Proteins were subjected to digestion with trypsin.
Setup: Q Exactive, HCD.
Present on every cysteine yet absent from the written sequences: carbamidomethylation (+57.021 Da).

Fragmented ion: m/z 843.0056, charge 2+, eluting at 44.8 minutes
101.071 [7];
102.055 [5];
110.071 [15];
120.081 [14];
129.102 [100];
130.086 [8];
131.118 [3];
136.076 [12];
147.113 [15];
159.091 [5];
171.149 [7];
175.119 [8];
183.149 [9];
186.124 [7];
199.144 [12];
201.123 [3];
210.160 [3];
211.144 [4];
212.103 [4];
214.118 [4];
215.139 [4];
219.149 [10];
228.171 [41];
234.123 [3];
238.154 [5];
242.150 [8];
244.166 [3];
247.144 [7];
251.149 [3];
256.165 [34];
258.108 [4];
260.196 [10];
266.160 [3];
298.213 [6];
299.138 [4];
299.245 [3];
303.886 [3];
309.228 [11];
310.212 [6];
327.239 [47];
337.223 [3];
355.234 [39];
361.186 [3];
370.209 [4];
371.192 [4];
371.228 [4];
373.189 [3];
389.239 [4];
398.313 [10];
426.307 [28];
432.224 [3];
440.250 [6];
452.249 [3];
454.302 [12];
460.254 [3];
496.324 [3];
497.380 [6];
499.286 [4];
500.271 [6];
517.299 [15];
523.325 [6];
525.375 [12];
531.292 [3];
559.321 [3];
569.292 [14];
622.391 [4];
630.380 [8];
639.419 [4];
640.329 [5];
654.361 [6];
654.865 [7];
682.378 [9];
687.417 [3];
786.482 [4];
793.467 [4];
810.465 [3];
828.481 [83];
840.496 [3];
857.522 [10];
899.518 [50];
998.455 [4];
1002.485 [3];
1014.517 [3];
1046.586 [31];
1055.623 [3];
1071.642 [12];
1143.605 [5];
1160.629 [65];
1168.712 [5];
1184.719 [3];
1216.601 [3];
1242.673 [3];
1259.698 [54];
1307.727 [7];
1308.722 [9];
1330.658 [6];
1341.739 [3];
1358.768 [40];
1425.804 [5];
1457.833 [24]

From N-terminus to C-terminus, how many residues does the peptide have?
Peptide length = 15 residues.

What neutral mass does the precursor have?
A neutral mass of 1683.997 Da follows from (m/z − 1.00728) × 2.

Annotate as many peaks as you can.
147.11 is y1, 260.20 is y2, 389.24 is y3, 517.30 is y4, 630.38 is y5, 828.48 is y7, 899.52 is y8, 1046.59 is y9, 1160.63 is y10, 1259.70 is y11, 1358.77 is y12, 1457.83 is y13, 793.47 is y14++, 228.17 is b2, 327.24 is b3, 426.31 is b4, 525.38 is b5, 639.42 is b6, 786.48 is b7, 857.52 is b8, 1055.62 is b10, 1168.71 is b11, 1425.80 is b13, 129.10 is y1-H2O, 130.09 is y1-NH3, 371.23 is y3-H2O, 499.29 is y4-H2O, 500.27 is y4-NH3, 810.47 is y7-H2O, 1143.61 is y10-NH3, 1242.67 is y11-NH3, 1341.74 is y12-NH3, 210.16 is b2-H2O, 211.14 is b2-NH3, 309.23 is b3-H2O, 310.21 is b3-NH3, 622.39 is b6-NH3, 840.50 is b8-NH3, 299.25 is a3, 398.31 is a4, 497.38 is a5, 171.15 is internal-VV-CO, 186.12 is internal-VN-CO, 199.14 is internal-VV, 214.12 is internal-VN, 215.14 is internal-TI, 242.15 is internal-IQ, 258.11 is internal-QE, 298.21 is internal-VVV, 361.19 is internal-VNF, 371.19 is internal-IQE, 432.22 is internal-VNFA, 440.25 is internal-PTIQ, 460.25 is internal-VVNF, 569.29 is internal-PTIQE, 682.38 is internal-PTIQEI, 101.07 is imm Q, 102.06 is imm E, 120.08 is imm F

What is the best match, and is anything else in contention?
VKVVVNFAPTIQEIK 0.99

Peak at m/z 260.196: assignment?
The signal at m/z 260.196 is annotated y2: the last 2 residues (IK), charge 1+.

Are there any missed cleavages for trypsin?
Missed cleavages: 1; C-terminal to K2.

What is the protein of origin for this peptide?
Neuronal growth regulator 1 (NEGR1, Q7Z3B1), residues 217 to 231.

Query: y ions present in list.
y1, y2, y3, y4, y5, y7, y8, y9, y10, y11, y12, y13 and y14.